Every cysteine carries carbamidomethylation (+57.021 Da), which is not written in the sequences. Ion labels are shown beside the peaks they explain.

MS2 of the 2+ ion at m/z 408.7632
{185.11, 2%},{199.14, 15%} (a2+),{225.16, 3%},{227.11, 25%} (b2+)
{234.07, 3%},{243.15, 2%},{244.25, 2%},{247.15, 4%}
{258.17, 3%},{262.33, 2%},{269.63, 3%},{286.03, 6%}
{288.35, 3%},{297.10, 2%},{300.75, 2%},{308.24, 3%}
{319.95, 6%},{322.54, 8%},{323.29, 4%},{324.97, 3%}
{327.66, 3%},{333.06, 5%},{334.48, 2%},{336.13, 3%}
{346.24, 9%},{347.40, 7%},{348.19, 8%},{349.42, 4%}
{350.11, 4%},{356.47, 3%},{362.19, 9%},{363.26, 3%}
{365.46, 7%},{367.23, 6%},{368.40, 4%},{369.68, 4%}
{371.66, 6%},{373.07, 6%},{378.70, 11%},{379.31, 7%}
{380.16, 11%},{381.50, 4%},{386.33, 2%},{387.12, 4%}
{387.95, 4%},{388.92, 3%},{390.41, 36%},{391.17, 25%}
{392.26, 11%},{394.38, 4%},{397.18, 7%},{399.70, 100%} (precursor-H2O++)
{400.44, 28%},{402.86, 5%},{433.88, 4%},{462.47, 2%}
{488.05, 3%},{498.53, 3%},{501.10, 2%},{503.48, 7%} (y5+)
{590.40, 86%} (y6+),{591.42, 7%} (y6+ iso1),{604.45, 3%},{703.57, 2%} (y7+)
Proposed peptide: ILSGVVTK
Conf.: 0.55
Other candidates: -

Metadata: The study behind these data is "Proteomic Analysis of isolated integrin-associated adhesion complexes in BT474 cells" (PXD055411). The biological source of the sample is Homo sapiens. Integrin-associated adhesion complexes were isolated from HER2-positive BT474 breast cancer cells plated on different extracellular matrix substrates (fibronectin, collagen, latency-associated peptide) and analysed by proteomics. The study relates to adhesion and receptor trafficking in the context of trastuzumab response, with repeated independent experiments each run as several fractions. Sample details: strain: BT474; material: isolated integrin-associated adhesion complexes. Spectra were acquired on LTQ FT. The fragment scans are low resolution (about ±0.5 m/z).